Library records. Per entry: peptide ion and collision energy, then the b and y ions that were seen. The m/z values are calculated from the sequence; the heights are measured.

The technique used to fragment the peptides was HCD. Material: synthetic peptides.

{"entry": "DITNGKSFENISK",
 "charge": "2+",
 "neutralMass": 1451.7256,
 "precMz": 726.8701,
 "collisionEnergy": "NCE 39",
 "ms2": [[147.113, 71, "y1"], [229.118, 64, "b2"], [234.145, 100, "y2"], [330.166, 13, "b3"], [347.229, 9, "y3"], [461.272, 22, "y4"], [476.759, 10, "y8++"], [501.230, 6, "b5"], [505.269, 7, "y9++"], [590.314, 14, "y5"], [716.357, 8, "b7"], [737.383, 12, "y6"], [824.415, 43, "y7"], [1009.531, 17, "y9"], [1106.511, 9, "b10"], [1123.574, 11, "y10"]]}

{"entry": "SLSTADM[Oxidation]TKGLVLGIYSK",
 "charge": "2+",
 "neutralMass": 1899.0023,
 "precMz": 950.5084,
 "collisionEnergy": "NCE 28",
 "ms2": [[147.113, 35, "y1"], [201.123, 10, "b2"], [234.145, 63, "y2"], [397.208, 100, "y3"], [510.292, 48, "y4"], [567.314, 57, "y5"], [575.267, 11, "b6"], [663.378, 14, "y12++"], [680.398, 58, "y6"], [695.866, 44, "b14++"], [720.892, 28, "y13++"], [756.411, 34, "y14++"], [779.466, 27, "y7"], [806.934, 39, "y15++"], [850.450, 64, "y16++"], [877.456, 13, "b17++"], [1121.551, 18, "b11"], [1178.714, 10, "y11"], [1220.619, 30, "b12"], [1325.750, 11, "y12"], [1333.703, 12, "b13"], [1390.725, 39, "b14"]]}

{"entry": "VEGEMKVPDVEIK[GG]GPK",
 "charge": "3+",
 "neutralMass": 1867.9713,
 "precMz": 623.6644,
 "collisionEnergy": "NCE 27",
 "ms2": [[147.113, 12, "y1"], [229.118, 39, "b2"], [244.166, 10, "y2"], [286.140, 6, "b3"], [301.187, 10, "y3"], [442.764, 5, "y7++"], [543.325, 12, "y4"], [548.803, 14, "y9++"], [607.292, 7, "b11++"], [656.409, 14, "y5"], [662.385, 13, "y11++"], [674.318, 10, "b6"], [727.905, 18, "y12++"], [773.386, 14, "b7"], [785.452, 17, "y6"], [792.427, 8, "y13++"], [813.414, 4, "b14++"], [820.937, 100, "y14++"], [884.520, 8, "y7"], [885.459, 48, "y15++"], [985.466, 12, "b9"], [999.547, 5, "y8"], [1084.534, 5, "b10"], [1096.600, 66, "y9"], [1195.668, 9, "y10"]]}

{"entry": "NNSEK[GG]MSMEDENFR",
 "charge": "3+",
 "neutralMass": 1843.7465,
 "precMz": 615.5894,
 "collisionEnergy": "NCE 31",
 "ms2": [[175.119, 11, "y1"], [229.093, 31, "b2"], [316.125, 6, "b3"], [322.187, 10, "y2"], [340.654, 1, "y5++"], [405.175, 1, "y6++"], [436.230, 24, "y3"], [445.168, 3, "b4"], [453.193, 2, "b7++"], [470.695, 4, "y7++"], [565.273, 37, "y4"], [680.300, 81, "y5"], [687.306, 4, "b5"], [700.800, 13, "y10++"], [705.269, 1, "b11++"], [765.322, 2, "y11++"], [808.838, 8, "y12++"], [809.342, 100, "y6"], [818.346, 3, "b6"], [865.859, 2, "y13++"], [905.378, 5, "b7"], [940.383, 33, "y7"], [1027.415, 54, "y8"], [1036.419, 1, "b8"], [1158.455, 23, "y9"]]}

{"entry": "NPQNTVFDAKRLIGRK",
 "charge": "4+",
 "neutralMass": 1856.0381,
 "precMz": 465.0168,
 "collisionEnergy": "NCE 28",
 "ms2": [[147.113, 4, "y1"], [212.103, 2, "b2"], [314.550, 18, "y8+++"], [340.162, 3, "b3"], [352.893, 2, "y9+++"], [371.756, 1, "y6++"], [401.916, 22, "y10+++"], [434.938, 5, "y11+++"], [435.803, 3, "y7++"], [454.204, 3, "b4"], [468.621, 5, "y12+++"], [471.322, 16, "y8++"], [506.635, 9, "y13+++"], [528.835, 33, "y9++"], [549.321, 2, "y14+++"], [555.252, 13, "b5"], [581.672, 12, "y15+++"], [602.370, 100, "y10++"], [651.904, 7, "y11++"], [654.321, 2, "b6"], [702.428, 3, "y12++"], [759.449, 3, "y13++"]]}

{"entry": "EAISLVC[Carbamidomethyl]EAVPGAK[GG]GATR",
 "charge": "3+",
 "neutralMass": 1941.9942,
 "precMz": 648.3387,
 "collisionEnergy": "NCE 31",
 "ms2": [[175.119, 1, "y1"], [201.087, 15, "b2"], [314.171, 3, "b3"], [387.714, 1, "y7++"], [401.203, 3, "b4"], [404.225, 4, "y4"], [436.241, 61, "y8++"], [485.775, 4, "y9++"], [514.287, 1, "b5"], [613.356, 2, "b6"], [646.363, 3, "y5"], [665.830, 5, "y12++"], [715.364, 3, "y13++"], [717.400, 1, "y6"], [773.386, 2, "b7"], [774.422, 7, "y7"], [815.422, 3, "y15++"], [871.474, 100, "y8"], [902.429, 2, "b8"], [970.543, 7, "y9"], [973.466, 2, "b9"], [1041.580, 6, "y10"], [1170.623, 3, "y11"], [1330.653, 3, "y12"]]}